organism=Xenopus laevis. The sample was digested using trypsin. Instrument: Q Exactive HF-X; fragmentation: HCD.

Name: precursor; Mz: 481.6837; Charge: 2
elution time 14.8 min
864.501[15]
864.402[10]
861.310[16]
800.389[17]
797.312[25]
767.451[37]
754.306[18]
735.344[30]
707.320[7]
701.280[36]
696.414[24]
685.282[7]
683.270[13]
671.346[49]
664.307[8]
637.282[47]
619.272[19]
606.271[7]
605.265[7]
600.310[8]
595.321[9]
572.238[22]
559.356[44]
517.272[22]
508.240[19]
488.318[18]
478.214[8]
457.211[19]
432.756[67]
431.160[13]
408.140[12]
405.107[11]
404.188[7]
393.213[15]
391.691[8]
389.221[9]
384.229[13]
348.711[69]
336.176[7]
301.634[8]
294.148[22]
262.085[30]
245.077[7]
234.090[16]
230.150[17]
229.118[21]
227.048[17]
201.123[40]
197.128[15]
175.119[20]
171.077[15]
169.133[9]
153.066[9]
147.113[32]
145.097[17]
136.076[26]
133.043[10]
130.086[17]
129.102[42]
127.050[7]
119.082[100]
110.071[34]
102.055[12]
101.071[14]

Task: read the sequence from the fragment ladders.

The neutral mass calculated from the precursor m/z 481.6837 and charge 2+ is 961.353 Da.

Stepping through the y ions from the C-terminus, beginning from water plus a proton (19.018):
y1 147.113: +128.095 = K
y2 294.148: +147.035 = M(+15.99)
y3 457.211: +163.063 = Y
y4 572.238: +115.027 = D
y5 701.280: +129.042 = E
y6 861.310: +160.030 = C(+57.02)
Between the last y ion and the whole peptide (MH+): 101.05 = T

The match is the peptide TC(cam)EDYM(ox)K. Its calculated mass is 961.352 Da.

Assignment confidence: 99%
Ions assigned: y1 147.113, y2 294.148, y3 457.211, y4 572.238, y5 701.280, y6 861.310, y6++ 431.160, b2 262.085, y1-H2O 129.102, y1-NH3 130.086, y2-CH4SO 230.150, y3-CH4SO 393.213, y4-CH4SO 508.240, y5-CH4SO 637.282, y5-H2O 683.270, y6-CH4SO 797.312, a2 234.090, imm. E 102.055, imm. C(cam) 133.043, imm. Y 136.076
Further peaks fit a co-eluting peptide: VPAHAVLTR, charge 2, m/z 482.29; its peaks: y1 175.119, b2 197.128, y4 488.318, y5 559.356, y6 696.414, y7 767.451, y8 864.501